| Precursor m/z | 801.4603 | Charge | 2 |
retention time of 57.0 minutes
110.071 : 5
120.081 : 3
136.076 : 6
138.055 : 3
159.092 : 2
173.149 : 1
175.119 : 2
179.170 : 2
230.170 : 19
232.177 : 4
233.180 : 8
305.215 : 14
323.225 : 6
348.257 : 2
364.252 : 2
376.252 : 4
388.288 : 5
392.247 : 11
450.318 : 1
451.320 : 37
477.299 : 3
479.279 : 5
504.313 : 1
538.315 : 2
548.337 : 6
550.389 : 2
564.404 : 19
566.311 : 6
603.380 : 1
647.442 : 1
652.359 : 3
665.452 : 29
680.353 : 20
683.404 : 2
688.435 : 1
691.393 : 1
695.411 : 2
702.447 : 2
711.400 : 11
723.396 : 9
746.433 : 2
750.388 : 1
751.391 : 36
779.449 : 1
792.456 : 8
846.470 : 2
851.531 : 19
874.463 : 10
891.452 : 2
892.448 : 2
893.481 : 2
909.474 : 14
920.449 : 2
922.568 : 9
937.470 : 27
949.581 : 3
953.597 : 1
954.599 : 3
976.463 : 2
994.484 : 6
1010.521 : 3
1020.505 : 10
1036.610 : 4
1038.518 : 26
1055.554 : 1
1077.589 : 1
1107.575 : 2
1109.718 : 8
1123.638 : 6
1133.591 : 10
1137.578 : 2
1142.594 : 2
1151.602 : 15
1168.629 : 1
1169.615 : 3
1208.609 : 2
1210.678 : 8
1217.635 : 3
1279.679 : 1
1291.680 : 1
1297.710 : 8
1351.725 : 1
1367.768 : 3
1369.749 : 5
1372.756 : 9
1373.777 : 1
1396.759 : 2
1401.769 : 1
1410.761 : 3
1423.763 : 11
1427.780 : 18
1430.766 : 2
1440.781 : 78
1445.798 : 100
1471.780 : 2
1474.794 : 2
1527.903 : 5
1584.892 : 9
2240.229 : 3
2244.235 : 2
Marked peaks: 451.32 (y1 +K[TMTpro]), 564.40 (y2 +L), 665.45 (y3 +T), 851.53 (y4 +W), 922.57 (y5 +A), 1036.61 (y6 +N), 1123.64 (y7 +S), 1210.68 (y8 +S), 392.25 (b1 +[TMTpro]-S), 479.28 (b2 +S), 566.31 (b3 +S), 680.35 (b4 +N), 751.39 (b5 +A), 937.47 (b6 +W), 1038.52 (b7 +T), 1151.60 (b8 +L), 647.44 (y3-H2O), 920.45 (b6-NH3), 1020.51 (b7-H2O), 1133.59 (b8-H2O), 364.25 (a1), 538.32 (a3), 652.36 (a4), 723.40 (a5), 909.47 (a6), 1010.52 (a7), 792.46 (prec-H2O²⁺), 159.09 (W immonium), 305.22 (cleaved tag)
Best candidate: [TMTpro]-SSSNAWTLK[TMTpro] 0.99
Mass error: -0.6 ppm; Cleavages seen: 8 of 8; From protein: Phosphoinositide 3-kinase regulatory subunit 4 (Pik3r4, P0C0R5); Species: Rattus norvegicus; Observed mass: 1600.906 Da; Residues whose order the peaks leave open: none

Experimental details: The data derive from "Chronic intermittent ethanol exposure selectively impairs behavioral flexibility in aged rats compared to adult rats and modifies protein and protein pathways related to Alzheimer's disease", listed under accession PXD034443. Sample organism: Rattus norvegicus. Sample conditions: material: hippocampus; time: young adult (8 weeks old at start); tmt mix: ethanol gavage and water gavage rats; fraction: 13. Enzyme used for proteolysis: trypsin. Measurements were performed with Q Exactive HF as the instrument.